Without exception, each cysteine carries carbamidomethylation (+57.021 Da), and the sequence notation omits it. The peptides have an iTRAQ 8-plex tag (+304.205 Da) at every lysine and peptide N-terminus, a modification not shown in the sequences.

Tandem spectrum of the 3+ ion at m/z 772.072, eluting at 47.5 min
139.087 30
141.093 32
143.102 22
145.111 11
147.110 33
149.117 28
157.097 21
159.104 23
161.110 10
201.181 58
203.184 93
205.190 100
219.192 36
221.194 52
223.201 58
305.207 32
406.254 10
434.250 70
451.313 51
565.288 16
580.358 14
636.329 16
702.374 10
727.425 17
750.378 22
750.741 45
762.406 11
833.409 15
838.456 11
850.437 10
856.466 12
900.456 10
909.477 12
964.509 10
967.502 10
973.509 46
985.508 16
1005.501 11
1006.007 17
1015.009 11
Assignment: EMANM(ox)KEEFEK
Match probability: 0.99
Modified residues: oxidation on M5
Backbone bonds with an ion: 9 of 10
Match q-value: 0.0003
Peak annotations: 434.25 [b1], 451.31 [y1], 750.74 [prec-64(3+)], 750.38 [b4], 727.43 [y3], 565.29 [b2], 985.51 [y5], 636.33 [b3], 833.41 [b5-64], 580.36 [y2], 856.47 [y4], 838.46 [y4-18], 967.50 [y5-18], 406.25 [a1]

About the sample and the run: The sample under study is from Sus scrofa domesticus. The sample was digested using trypsin. Measured on Orbitrap Fusion (HCD).